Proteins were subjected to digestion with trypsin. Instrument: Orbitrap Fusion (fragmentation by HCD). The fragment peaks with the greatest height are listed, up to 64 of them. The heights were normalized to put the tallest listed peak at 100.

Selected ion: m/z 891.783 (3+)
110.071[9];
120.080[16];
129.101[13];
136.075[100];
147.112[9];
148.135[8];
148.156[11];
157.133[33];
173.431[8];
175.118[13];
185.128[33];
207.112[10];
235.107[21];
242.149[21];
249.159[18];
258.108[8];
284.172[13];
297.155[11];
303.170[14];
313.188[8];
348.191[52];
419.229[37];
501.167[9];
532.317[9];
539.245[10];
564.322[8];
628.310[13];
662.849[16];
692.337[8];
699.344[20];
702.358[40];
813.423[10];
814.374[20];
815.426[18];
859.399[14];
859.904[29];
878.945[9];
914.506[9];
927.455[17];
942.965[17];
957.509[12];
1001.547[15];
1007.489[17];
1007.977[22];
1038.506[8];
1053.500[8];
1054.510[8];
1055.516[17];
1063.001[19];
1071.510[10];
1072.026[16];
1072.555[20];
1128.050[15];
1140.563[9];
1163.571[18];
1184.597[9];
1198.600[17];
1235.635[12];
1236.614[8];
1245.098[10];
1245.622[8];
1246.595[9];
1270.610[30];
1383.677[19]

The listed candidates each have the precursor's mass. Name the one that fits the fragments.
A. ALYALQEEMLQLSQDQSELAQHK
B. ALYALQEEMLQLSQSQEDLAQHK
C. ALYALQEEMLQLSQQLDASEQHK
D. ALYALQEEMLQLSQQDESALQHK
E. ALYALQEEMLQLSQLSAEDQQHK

C, that is, ALYALQEEMLQLSQQLDASEQHK. b and y ions matched in the spectrum: 16 for A, 16 for B, 20 for C, 17 for D and 16 for E.

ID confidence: 0.99
Peak identities:
- 110.071: Imm-H
- 129.101: y1-H2O+
- 136.075: Imm-Y
- 147.112: y1+
- 157.133: a2+
- 185.128: b2+
- 207.112: YA-CO internal
- 235.107: YA internal
- 242.149: LQ internal
- 258.108: QE internal
- 284.172: y2+
- 313.188: ALQ internal
- 348.191: b3+
- 419.229: b4+
- 532.317: b5+
- 628.310: y5+
- 692.337: y12++
- 699.344: y6+
- 814.374: y7+
- 927.455: y8+
- 942.965: y16++
- 1007.489: y17++
- 1055.516: y9+
- 1063.001: y18-NH3++
- 1071.510: y18++
- 1128.050: y19++
- 1163.571: y20++
- 1245.098: y21++
- 1270.610: y11+
- 1383.677: y12+